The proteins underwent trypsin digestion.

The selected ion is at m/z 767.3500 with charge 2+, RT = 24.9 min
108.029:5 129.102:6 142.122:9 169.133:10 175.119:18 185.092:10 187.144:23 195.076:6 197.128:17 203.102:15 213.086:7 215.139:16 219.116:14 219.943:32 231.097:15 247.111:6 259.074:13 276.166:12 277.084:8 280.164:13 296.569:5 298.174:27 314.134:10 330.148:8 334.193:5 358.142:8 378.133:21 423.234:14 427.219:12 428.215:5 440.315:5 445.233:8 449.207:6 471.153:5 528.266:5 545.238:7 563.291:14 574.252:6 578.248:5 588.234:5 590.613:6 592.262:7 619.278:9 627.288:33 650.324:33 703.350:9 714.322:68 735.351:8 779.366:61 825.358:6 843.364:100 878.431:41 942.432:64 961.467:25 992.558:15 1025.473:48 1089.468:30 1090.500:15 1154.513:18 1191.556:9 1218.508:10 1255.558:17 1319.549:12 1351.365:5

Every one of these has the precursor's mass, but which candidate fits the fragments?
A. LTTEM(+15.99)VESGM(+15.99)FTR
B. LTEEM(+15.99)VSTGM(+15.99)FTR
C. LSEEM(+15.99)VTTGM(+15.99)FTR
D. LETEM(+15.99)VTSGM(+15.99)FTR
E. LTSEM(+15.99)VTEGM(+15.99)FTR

Candidate A: LTTEM(+15.99)VESGM(+15.99)FTR. b and y ions matched in the spectrum: 14 for A, 6 for B, 4 for C, 5 for D and 7 for E.

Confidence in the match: very strong
Fragment assignments: y1 at 175.119, y2 at 276.166, y3 at 423.234, y5 at 627.288, y6 at 714.322, y7 at 843.364, y8 at 942.432, y9 at 1089.468, y9(2+) at 545.238, y10 at 1218.508, y11 at 1319.549, b2 at 215.139, b4 at 445.233, b5 at 592.262, y5-CH4SO at 563.291, y6-CH4SO at 650.324, y7-CH4SO at 779.366, y7-H2O at 825.358, y8-CH4SO at 878.431, y9-CH4SO at 1025.473, y10-CH4SO at 1154.513, y11-CH4SO at 1255.558, b2-H2O at 197.128, b3-H2O at 298.174, b4-H2O at 427.219, b5-CH4SO at 528.266, b5-H2O at 574.252, a2 at 187.144, parent-CH4SO(2+) at 735.351, int. TT-H2O at 185.092, int. TT at 203.102, int. TE-H2O at 213.086, int. M(+15.99)V-CO at 219.116, int. TE at 231.097, int. M(+15.99)V at 247.111, int. EM(+15.99)-H2O at 259.074, int. EM(+15.99) at 277.084, int. TEM(+15.99) at 378.133